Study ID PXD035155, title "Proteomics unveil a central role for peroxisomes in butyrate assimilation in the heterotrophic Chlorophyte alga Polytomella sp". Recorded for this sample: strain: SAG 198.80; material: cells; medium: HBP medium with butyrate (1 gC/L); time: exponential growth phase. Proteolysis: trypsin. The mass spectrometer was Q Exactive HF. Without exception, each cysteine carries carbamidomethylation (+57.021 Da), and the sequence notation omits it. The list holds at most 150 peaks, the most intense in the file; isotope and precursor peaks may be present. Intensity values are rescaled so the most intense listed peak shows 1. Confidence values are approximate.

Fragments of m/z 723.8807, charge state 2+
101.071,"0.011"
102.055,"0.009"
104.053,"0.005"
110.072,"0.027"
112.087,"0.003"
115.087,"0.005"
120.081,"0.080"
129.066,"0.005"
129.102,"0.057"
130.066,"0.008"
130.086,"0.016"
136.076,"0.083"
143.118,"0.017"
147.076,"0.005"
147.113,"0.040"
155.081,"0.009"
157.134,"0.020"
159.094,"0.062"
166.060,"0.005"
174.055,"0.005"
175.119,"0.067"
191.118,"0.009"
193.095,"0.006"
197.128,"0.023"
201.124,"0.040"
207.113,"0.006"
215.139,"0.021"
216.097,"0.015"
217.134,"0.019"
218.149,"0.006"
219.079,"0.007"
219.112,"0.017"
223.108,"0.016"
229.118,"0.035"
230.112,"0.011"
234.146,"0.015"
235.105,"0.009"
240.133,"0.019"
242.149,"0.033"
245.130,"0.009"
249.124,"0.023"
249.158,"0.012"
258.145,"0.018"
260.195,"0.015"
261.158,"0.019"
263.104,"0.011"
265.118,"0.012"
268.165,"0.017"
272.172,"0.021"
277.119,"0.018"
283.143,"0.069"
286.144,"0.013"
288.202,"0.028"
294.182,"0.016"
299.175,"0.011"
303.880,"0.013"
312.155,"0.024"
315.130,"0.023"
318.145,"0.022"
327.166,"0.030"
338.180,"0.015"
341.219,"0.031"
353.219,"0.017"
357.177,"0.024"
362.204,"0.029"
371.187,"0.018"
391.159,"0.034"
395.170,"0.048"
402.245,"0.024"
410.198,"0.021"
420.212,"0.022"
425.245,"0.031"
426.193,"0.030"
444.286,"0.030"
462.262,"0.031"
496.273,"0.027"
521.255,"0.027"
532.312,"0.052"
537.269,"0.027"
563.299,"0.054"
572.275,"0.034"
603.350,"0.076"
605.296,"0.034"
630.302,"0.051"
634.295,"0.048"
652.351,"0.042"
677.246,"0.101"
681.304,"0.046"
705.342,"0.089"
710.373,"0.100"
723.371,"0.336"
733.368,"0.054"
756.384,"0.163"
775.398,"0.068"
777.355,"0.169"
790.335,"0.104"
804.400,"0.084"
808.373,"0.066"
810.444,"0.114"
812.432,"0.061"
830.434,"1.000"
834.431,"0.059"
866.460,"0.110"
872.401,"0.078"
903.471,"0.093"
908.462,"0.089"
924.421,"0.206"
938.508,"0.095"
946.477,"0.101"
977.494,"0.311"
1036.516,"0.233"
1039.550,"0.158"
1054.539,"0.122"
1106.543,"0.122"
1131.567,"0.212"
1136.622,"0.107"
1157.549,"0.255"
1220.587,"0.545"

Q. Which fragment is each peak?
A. 102.055 -> imm E | 104.053 -> imm M | 112.087 -> imm R-NH3 | 120.081 -> imm F | 159.094 -> imm W | 175.119 -> y1 | 341.219 -> b3 | 357.177 -> int. INE | 391.159 -> int. NEF | 830.434 -> y7 | 977.494 -> y8 | 1106.543 -> y9 | 1220.587 -> y10

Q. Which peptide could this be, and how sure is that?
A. IINEFPMAAWVR - confident